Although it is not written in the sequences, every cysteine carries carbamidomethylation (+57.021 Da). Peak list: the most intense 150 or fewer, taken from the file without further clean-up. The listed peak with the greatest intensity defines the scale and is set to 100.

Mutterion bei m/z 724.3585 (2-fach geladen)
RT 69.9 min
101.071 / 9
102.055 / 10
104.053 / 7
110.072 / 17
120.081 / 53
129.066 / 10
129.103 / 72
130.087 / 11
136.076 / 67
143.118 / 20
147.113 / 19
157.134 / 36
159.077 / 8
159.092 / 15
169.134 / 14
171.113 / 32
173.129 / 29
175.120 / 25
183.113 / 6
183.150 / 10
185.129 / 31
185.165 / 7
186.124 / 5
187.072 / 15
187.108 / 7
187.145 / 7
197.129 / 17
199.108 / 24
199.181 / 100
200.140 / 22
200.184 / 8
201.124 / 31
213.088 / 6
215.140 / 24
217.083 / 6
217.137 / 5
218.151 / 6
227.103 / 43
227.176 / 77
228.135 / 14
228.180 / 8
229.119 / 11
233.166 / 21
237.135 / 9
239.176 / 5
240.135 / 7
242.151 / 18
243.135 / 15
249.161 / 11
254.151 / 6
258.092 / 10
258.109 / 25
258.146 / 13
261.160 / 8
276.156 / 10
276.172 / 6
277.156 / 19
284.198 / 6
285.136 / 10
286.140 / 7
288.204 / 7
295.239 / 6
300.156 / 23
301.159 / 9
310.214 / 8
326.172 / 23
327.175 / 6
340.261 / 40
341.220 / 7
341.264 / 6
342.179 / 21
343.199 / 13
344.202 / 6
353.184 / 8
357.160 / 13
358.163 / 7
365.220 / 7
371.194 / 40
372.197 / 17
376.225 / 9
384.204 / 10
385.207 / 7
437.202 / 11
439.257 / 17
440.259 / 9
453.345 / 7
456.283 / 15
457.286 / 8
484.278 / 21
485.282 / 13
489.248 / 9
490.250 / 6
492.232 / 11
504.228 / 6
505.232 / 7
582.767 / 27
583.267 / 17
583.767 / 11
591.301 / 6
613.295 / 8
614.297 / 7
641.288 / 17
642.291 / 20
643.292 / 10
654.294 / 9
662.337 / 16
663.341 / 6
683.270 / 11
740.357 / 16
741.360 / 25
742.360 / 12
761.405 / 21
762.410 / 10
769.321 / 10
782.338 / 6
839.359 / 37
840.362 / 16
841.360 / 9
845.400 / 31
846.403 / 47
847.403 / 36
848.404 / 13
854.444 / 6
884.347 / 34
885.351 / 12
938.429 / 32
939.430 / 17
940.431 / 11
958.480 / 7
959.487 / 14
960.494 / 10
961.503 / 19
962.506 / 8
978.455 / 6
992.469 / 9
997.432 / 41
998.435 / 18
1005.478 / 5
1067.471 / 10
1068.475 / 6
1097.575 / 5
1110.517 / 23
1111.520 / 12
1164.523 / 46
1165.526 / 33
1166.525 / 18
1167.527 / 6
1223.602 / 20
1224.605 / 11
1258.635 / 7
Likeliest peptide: VAIPEVGVMDMMR (confidence 0.90)
Modified residues: none
Theoretical neutral mass: 1446.7033 Da
Bond coverage: 9 of 12
Order not fixed by the main ion series: V1-A2, M9-D10
Peak assignments: 102.055 -> imm. E, 104.053 -> imm. M, 143.118 -> a2+, 171.113 -> b2+, 175.120 -> y1+, 284.198 -> b3+, 437.202 -> y3+, 582.767 -> y10++, 583.267 -> y10++ isotope, 583.767 -> y10++ 2nd isotope, 683.270 -> y5+, 782.338 -> y6+, 839.359 -> y7+, 840.362 -> y7+ isotope, 841.360 -> y7+ 2nd isotope, 938.429 -> y8+, 939.430 -> y8+ isotope, 940.431 -> y8+ 2nd isotope, 1067.471 -> y9+, 1068.475 -> y9+ isotope, 1164.523 -> y10+, 1165.526 -> y10+ isotope, 1166.525 -> y10+ 2nd isotope, 1167.527 -> y10+ 3rd isotope

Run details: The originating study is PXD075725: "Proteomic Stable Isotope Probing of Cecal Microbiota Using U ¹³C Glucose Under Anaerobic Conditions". Experimental condition: organism: mouse cecal microbiota; treatment: 100% U-13C glucose labelling; medium: deoxygenated M9 medium with 0.3 g/L sodium thioglycolate; setting: anaerobic incubation. Cleaved with trypsin. Spectra were acquired by HCD fragmentation; the instrument was Orbitrap Fusion Lumos.